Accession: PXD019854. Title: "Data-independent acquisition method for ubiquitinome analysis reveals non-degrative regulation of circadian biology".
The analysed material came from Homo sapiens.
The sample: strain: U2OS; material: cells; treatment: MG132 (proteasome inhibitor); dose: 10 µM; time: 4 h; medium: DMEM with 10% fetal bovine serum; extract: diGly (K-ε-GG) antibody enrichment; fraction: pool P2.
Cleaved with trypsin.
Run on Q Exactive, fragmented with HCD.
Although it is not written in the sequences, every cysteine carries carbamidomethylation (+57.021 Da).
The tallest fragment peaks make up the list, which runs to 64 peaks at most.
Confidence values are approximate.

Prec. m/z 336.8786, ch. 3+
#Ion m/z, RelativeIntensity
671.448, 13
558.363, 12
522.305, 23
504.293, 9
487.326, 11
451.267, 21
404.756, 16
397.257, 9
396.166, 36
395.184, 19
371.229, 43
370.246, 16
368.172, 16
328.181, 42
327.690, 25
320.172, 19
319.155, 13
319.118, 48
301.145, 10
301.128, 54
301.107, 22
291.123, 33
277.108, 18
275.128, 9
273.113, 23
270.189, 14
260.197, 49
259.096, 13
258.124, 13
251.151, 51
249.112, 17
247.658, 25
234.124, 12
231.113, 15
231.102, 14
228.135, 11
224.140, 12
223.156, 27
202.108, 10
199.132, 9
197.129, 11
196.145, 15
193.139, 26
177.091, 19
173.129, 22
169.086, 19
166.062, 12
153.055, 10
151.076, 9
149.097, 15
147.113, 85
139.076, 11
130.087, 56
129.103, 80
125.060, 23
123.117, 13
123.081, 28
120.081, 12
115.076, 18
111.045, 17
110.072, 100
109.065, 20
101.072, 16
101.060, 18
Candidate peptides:
#1 SLHLAVQLK (0.99)
Theoretical neutral mass: 1007.6128 Da | Precursor error: +1.2 ppm | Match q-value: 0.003 | Observed mass: 1007.614 Da | Residues whose order the peaks leave open: S1-L2, V6-Q7
What each peak is:
Imm-Q	101.072
Imm-H	110.072
y1-H2O+	129.103
y1-NH3+	130.087
y1+	147.113
a2+	173.129
y2+	260.197
b3-H2O+	320.172
y3-H2O+	370.246
y3-NH3+	371.229
y7++	404.756
b4+	451.267
y4+	487.326
b5-H2O+	504.293
b5+	522.305
y5+	558.363
y6+	671.448